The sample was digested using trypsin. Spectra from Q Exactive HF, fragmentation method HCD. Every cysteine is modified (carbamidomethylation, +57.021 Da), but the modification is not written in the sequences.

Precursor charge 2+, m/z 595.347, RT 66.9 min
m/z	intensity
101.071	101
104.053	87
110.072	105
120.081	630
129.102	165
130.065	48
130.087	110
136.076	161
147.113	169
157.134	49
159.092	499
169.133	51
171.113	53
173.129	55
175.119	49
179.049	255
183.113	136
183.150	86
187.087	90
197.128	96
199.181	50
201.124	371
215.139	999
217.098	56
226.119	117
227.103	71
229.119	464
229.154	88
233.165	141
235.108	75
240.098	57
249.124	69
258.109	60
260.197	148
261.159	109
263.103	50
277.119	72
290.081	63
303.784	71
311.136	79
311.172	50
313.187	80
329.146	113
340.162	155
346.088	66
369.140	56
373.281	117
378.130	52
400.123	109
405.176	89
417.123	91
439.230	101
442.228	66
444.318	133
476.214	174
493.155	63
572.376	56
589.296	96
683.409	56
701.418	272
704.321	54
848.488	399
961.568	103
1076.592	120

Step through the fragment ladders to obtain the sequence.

Precursor neutral mass is 1188.679 Da (m/z 595.347, charge state 2+).

Here is the y series, read from the C-terminus and starting from water plus a proton (19.018):
y1 147.113: +128.095 = K
y2 260.197: +113.084 = L/I
y3 373.281: +113.084 = L/I
y4 444.318: +71.037 = A
y5 572.376: +128.058 = Q
y6 701.418: +129.042 = E
y7 848.488: +147.070 = F
y8 961.568: +113.080 = L/I
y9 1076.592: +115.024 = D
Beyond the last y ion, up to the whole peptide (MH+): 113.09 = L/I

The peptide that matches is LDIFEQAILK, with a calculated mass of 1188.675 Da. The ladders do not distinguish L from I.

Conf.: 99%
Assignments: 147.113 y1 | 260.197 y2 | 373.281 y3 | 444.318 y4 | 572.376 y5 | 701.418 y6 | 848.488 y7 | 961.568 y8 | 1076.592 y9 | 229.119 b2 | 129.102 y1-18 | 130.087 y1-17 | 683.409 y6-18 | 201.124 a2 | 311.136 int. EQA-18 | 313.187 int. QAI | 329.146 int. EQA | 405.176 int. FEQ | 442.228 int. EQAI | 476.214 int. FEQA | 101.071 imm. Q | 120.081 imm. F